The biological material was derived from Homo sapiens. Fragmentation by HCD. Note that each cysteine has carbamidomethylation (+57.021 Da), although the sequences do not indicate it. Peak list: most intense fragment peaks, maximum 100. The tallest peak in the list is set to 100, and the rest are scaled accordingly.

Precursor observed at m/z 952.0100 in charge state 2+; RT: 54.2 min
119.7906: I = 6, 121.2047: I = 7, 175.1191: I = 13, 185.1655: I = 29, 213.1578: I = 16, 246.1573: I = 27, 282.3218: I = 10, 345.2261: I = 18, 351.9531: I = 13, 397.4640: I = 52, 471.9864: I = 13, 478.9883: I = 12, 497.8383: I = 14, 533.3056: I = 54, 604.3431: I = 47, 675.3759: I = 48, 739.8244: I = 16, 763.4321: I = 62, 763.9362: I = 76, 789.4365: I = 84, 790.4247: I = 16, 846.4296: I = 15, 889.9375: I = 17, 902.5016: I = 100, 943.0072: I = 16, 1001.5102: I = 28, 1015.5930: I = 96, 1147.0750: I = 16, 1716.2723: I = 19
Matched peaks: 175.1191 is y1+ +R, 246.1573 is y2+ +A, 345.2261 is y3+ +V, 533.3056 is y5+ +ST, 604.3431 is y6+ +A, 675.3759 is y7+ +A, 902.5016 is y9+ +LN, 1015.5930 is y10+ +L, 213.1578 is b2+ +LV, 1001.5102 is b10+, 185.1655 is a2+, 943.0072 is precursor-H2O++
Sequence: LVSGDESSLLLNAASTVAR
Estimated confidence: secure
Calculated monoisotopic mass: 1902.0058 Da
Precursor mass error: -0.2 ppm
Explained intensity: 52%
Observed mass: 1902.005 Da
Residues whose order the peaks leave open: L1-V2, S3-L9, L11-N12, S15-T16